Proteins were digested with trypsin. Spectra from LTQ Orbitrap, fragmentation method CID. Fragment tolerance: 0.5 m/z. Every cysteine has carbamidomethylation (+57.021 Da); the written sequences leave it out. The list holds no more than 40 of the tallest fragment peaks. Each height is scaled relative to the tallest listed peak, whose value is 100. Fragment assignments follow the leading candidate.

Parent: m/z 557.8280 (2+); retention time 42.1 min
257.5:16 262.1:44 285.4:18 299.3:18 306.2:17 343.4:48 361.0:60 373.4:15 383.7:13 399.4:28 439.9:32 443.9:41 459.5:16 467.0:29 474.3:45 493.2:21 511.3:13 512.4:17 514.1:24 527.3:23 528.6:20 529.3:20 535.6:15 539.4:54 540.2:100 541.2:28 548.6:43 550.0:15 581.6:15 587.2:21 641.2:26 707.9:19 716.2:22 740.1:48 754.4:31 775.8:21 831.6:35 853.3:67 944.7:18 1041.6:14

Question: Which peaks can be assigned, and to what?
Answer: y2 (262.1), y3 (361.0), y4 (474.3), y5 (587.2), y6 (716.2), y7 (831.6), y9(2+) (529.3), b6 (641.2), b7 (754.4), b8 (853.3), precursor-18(2+) (548.6)

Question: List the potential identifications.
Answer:
  GLIDEIIVSR [0.99]